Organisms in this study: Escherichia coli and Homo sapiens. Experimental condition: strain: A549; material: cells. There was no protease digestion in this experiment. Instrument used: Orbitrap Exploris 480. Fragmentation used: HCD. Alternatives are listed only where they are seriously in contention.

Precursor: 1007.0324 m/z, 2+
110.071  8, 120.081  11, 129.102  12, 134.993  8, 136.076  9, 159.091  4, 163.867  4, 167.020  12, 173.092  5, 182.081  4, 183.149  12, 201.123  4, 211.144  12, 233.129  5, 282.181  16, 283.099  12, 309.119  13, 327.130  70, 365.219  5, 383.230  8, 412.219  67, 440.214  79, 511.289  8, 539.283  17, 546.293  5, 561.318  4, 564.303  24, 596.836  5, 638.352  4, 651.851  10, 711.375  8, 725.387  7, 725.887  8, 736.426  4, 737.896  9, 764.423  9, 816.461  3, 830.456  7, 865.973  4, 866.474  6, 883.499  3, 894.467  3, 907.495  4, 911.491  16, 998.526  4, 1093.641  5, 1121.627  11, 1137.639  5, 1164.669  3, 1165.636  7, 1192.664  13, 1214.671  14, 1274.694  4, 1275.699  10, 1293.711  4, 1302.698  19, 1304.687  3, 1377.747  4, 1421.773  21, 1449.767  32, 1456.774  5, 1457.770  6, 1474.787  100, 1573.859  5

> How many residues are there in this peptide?
Length: 17 residues.

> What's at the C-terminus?
Tyrosine (Y).

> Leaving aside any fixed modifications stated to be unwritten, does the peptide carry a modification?
Yes, the peptide has cyclisation to pyroglutamate on the N-terminus.

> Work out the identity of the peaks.
182.081 y1, 564.303 y5, 711.375 y6, 1214.671 y10, 1474.787 y12, 737.896 y12^2, 1573.859 y13, 327.130 b3, 440.214 b4, 539.283 b5, 1165.636 b10, 1302.698 b11, 651.851 b11^2, 1449.767 b12, 725.387 b12^2, 830.456 b14^2, 865.973 b15^2, 546.293 y5-H2O, 1456.774 y12-H2O, 1457.770 y12-NH3, 309.119 b3-H2O, 907.495 b16-H2O^2, 412.219 a4, 511.289 a5, 1137.639 a10, 1274.694 a11, 1421.773 a12, 998.526 parent-NH3^2, 173.092 internal AT, 183.149 internal PL-CO, 211.144 internal PL, 282.181 internal PLA, 383.230 internal PLAT, 764.423 internal PYPRIH, 110.071 imm(H), 120.081 imm(F), 136.076 imm(Y), 725.887 b12^2 M+1, 866.474 b15^2 M+1

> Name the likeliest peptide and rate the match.
1) [-17.0265]-QTNLVPYPRIHFPLATY (very high, 99%)